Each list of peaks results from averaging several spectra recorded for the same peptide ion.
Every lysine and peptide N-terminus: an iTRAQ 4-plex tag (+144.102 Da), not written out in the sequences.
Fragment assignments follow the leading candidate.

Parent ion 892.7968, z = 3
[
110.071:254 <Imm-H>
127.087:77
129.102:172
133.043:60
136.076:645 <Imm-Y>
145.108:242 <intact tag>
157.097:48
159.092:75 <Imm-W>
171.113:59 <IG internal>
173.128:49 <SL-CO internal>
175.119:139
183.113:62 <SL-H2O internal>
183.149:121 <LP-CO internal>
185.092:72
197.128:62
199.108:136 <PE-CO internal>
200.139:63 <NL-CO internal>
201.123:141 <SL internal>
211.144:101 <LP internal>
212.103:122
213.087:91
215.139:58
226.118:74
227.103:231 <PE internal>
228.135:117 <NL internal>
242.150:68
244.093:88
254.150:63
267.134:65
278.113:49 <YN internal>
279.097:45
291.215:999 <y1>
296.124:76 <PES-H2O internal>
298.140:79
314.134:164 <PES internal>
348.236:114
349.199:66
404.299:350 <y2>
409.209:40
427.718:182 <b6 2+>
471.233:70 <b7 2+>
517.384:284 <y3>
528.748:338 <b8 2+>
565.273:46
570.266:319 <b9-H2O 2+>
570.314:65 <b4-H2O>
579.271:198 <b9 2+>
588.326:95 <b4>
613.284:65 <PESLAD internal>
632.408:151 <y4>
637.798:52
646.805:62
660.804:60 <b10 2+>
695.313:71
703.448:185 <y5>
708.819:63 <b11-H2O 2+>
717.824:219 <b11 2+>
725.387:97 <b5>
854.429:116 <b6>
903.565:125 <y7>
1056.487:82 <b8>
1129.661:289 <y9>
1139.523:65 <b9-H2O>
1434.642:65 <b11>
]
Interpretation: WIGSHESDTYNLPESLADLLK
Reliability: 99%
PTMs: only the fixed ones | Calculated mass: 2675.3686 Da | Explained intensity: 79% | Bond coverage: 15 of 20

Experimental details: The sample was taken from Plasmodium falciparum. Fragmentation | HCD.